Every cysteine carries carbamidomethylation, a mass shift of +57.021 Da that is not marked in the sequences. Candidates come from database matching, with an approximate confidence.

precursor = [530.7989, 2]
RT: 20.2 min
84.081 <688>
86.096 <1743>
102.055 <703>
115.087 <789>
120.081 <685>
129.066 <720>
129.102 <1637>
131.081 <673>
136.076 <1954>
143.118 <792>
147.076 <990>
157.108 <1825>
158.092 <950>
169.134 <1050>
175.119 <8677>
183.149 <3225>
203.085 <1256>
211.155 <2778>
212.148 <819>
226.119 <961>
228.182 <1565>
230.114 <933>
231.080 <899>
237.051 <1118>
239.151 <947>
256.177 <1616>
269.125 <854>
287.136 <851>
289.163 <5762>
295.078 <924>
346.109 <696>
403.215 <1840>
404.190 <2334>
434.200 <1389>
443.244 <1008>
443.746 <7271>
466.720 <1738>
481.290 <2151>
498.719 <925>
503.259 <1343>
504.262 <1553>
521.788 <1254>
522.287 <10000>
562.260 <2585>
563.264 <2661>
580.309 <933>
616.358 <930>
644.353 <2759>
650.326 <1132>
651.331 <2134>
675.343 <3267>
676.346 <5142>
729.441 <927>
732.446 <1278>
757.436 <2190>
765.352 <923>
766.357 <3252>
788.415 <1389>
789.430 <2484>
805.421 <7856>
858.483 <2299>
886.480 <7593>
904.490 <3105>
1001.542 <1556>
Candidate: RVPQYLER 99%
Mods: none; Elemental formula: C47H77N15O13; Calculated mass: 1059.5825 Da; Precursor mass error: +0.7 ppm; Cleavages seen: 6 of 7; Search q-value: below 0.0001; Protein: Inactive ATP-dependent zinc metalloprotease FTSHI 2 (KIW84_058165, A0A9D5APW6); Location: 411-418; Observed mass: 1059.583 Da
Marked peaks:
84.081 <688> = unknown
86.096 <1743> = Imm-L/I
102.055 <703> = Imm-E
115.087 <789> = unknown
120.081 <685> = unknown
129.066 <720> = unknown
129.102 <1637> = unknown
131.081 <673> = unknown
136.076 <1954> = Imm-Y
143.118 <792> = unknown
147.076 <990> = unknown
157.108 <1825> = y1-H2O
158.092 <950> = y1-NH3
169.134 <1050> = unknown
175.119 <8677> = y1
183.149 <3225> = unknown
203.085 <1256> = unknown
211.155 <2778> = unknown
212.148 <819> = unknown
226.119 <961> = internal PQ
228.182 <1565> = a2
230.114 <933> = unknown
231.080 <899> = unknown
237.051 <1118> = unknown
239.151 <947> = b2-NH3
256.177 <1616> = b2
269.125 <854> = unknown
287.136 <851> = y2-NH3
289.163 <5762> = unknown
295.078 <924> = unknown
346.109 <696> = unknown
403.215 <1840> = y6++
404.190 <2334> = unknown
434.200 <1389> = unknown
443.244 <1008> = unknown
443.746 <7271> = b7++
466.720 <1738> = unknown
481.290 <2151> = b4
498.719 <925> = unknown
503.259 <1343> = unknown
504.262 <1553> = unknown
521.788 <1254> = unknown
522.287 <10000> = precursor-NH3++
562.260 <2585> = unknown
563.264 <2661> = unknown
580.309 <933> = y4
616.358 <930> = a5
644.353 <2759> = b5
650.326 <1132> = unknown
651.331 <2134> = unknown
675.343 <3267> = unknown
676.346 <5142> = unknown
729.441 <927> = a6
732.446 <1278> = unknown
757.436 <2190> = b6
765.352 <923> = unknown
766.357 <3252> = unknown
788.415 <1389> = unknown
789.430 <2484> = unknown
805.421 <7856> = y6
858.483 <2299> = a7
886.480 <7593> = b7
904.490 <3105> = y7
1001.542 <1556> = unknown

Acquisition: Taxon: Lathyrus oleraceus. Recorded for this sample: material: chloroplast membrane fraction; extract: sucrose gradient membrane fraction, in-gel tryptic digest. The digesting enzyme was trypsin. Spectrometer: Orbitrap Eclipse.